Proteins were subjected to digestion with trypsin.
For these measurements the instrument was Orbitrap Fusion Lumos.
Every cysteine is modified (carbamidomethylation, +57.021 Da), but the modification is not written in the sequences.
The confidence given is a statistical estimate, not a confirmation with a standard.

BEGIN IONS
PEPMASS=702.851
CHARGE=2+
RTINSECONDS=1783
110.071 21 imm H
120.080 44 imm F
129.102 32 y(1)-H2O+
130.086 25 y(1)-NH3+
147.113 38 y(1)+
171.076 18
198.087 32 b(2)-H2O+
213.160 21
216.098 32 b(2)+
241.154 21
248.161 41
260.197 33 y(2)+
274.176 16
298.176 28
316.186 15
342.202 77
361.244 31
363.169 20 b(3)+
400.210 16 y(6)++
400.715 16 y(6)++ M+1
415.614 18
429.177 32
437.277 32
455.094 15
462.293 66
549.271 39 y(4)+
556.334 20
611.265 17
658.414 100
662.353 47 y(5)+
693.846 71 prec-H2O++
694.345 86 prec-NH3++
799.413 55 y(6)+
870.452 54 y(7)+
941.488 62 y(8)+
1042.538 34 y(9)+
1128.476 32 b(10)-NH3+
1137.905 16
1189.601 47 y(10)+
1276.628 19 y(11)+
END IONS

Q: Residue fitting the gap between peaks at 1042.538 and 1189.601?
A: The step is 147.063; phenylalanine (F) has residue mass 147.068 and matches it.

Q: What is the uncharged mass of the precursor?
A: 1403.687 Da, the result of (m/z minus 1.00728) times 2.

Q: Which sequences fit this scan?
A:
- QSFTAAHLCELK	99%

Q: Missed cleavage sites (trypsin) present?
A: No missed cleavages.

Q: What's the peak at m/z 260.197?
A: Peak m/z 260.197 -> y(2)+: the last 2 residues (LK), charge 1+.